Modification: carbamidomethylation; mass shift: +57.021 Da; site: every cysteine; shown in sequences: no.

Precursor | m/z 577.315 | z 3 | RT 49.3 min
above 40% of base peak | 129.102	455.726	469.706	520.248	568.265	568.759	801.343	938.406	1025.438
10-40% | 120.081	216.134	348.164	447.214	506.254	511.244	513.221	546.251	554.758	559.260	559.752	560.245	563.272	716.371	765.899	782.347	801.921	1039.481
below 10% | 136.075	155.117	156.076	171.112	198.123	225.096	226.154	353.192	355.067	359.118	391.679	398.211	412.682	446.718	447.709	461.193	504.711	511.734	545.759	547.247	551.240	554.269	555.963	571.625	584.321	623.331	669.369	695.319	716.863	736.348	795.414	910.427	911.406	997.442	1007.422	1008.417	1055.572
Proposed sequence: KAVADAIRTSLGPKGMD
Confidence in the match: probable
Also possible: -
Modifications: none | Calculated mass: 1728.9193 Da | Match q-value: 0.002 | Residues whose order the peaks leave open: K1-A2, A4-D5, A6-G12, P13-D17
Fragment ions: 547.25 is y5 | 623.33 is y12^2 | 716.37 is y14^2 | 765.90 is y15^2

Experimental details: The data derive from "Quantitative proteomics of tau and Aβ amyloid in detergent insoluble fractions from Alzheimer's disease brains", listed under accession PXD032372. Sample source (organism): Homo sapiens. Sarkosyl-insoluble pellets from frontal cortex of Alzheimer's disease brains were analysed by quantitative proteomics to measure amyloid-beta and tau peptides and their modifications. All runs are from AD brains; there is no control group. Sample details: material: frontal cortex; clinical group: Alzheimer's disease. The digest was prepared with Lys-N. Note that the data were acquired on Orbitrap Eclipse with HCD fragmentation.